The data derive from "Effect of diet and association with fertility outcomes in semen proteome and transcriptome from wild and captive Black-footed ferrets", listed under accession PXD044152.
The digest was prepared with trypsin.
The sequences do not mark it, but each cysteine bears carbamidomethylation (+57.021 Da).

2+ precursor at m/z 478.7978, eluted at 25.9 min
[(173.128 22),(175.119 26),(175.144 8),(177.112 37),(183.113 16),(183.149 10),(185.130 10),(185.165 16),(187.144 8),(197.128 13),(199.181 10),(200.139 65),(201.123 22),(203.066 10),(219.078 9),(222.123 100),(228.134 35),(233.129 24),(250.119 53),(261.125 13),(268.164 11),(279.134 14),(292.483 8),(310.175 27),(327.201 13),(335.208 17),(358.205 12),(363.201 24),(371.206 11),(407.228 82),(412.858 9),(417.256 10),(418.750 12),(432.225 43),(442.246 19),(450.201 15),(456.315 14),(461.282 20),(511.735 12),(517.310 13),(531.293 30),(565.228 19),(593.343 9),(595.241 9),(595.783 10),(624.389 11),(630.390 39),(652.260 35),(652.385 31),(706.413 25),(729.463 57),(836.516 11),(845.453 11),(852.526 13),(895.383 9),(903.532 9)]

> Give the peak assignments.
175.119: y(1); 517.310: y(4); 630.390: y(5); 729.463: y(6); 228.134: b(2); 327.201: b(3); 310.175: b(3)-NH3; 200.139: a(2)

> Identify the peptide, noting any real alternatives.
NLVLQTLR (95%)

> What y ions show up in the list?
y1, y4, y5 and y6.